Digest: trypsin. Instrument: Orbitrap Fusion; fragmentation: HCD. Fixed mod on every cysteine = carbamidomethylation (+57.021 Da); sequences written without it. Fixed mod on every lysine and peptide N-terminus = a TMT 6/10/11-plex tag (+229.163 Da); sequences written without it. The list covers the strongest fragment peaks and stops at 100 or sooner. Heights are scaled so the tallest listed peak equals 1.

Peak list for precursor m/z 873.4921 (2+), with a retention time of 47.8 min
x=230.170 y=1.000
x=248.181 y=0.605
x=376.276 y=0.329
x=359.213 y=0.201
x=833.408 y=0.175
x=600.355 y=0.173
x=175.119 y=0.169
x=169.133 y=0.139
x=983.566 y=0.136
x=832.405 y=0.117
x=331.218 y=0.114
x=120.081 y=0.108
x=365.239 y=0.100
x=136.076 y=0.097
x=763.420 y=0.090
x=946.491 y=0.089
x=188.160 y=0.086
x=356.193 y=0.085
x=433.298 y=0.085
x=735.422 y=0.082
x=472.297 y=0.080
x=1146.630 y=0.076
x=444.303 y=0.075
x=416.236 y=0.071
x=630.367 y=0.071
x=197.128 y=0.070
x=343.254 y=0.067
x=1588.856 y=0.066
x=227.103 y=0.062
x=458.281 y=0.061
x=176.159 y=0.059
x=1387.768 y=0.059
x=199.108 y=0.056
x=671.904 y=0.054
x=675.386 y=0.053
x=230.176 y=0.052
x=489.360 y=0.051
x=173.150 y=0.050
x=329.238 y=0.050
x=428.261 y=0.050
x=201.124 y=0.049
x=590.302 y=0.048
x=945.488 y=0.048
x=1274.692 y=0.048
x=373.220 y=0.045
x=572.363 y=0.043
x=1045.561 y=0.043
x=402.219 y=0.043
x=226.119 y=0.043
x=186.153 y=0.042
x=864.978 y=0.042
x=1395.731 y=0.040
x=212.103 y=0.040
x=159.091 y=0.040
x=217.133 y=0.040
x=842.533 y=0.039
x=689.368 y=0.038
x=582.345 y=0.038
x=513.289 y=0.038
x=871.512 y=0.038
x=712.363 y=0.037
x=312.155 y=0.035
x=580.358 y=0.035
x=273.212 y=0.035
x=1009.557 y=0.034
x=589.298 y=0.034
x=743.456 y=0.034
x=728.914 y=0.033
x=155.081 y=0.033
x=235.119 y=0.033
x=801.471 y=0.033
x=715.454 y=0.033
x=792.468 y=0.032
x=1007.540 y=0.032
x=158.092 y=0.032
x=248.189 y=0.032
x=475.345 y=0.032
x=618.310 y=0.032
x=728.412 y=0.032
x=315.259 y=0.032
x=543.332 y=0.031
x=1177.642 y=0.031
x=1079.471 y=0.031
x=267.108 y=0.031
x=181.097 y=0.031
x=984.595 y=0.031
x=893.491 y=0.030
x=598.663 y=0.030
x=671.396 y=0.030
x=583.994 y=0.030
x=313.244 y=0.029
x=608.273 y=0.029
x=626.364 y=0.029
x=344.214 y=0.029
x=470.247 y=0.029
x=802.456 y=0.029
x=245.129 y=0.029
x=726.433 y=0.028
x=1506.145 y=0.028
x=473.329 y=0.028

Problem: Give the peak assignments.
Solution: 175.119 = y1, 373.220 = y3, 626.364 = y6, 983.566 = y9, 1146.630 = y10, 1387.768 = y12, 359.213 = b1, 472.297 = b2, 600.355 = b3, 763.420 = b4, 1007.540 = b6, 1177.642 = b8, 1274.692 = b9, 158.092 = y1-NH3, 356.193 = y3-NH3, 582.345 = b3-H2O, 331.218 = a1, 444.303 = a2, 572.363 = a3, 735.422 = a4, 864.978 = precursor-NH3++, 120.081 = immonium F, 136.076 = immonium Y, 230.170 = intact tag

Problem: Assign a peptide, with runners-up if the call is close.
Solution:
  EIQYPFLGPVPTR - 99%

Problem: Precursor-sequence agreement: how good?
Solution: A theoretical m/z of 873.4930 puts the error at -1.1 ppm.

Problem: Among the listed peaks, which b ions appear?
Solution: b1, b2, b3, b4, b6, b8 and b9.

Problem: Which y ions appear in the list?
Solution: y1, y3, y6, y9, y10 and y12.

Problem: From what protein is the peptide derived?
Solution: N-alpha-acetyltransferase 25, NatB auxiliary subunit (Naa25, Q6QI44), residues 748 to 760.